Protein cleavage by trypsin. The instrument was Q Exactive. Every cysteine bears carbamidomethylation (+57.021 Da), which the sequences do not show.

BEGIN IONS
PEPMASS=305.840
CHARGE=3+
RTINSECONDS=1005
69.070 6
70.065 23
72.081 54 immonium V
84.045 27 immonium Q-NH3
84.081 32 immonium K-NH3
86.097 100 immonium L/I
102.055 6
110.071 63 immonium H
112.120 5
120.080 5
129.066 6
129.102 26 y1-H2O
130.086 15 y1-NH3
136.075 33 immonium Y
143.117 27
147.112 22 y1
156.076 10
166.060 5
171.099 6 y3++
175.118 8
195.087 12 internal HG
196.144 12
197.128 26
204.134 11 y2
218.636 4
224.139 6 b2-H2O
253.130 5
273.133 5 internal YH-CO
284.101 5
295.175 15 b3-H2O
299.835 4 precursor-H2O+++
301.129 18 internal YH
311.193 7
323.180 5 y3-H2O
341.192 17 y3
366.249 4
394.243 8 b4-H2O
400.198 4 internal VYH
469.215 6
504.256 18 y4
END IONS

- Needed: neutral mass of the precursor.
  914.498 Da, calculated as (m/z − 1.00728) × 3.

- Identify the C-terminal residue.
  K = lysine.

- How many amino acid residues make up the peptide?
  8 residues in total.

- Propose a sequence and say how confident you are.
  QLAVYHGK (prob. 0.99)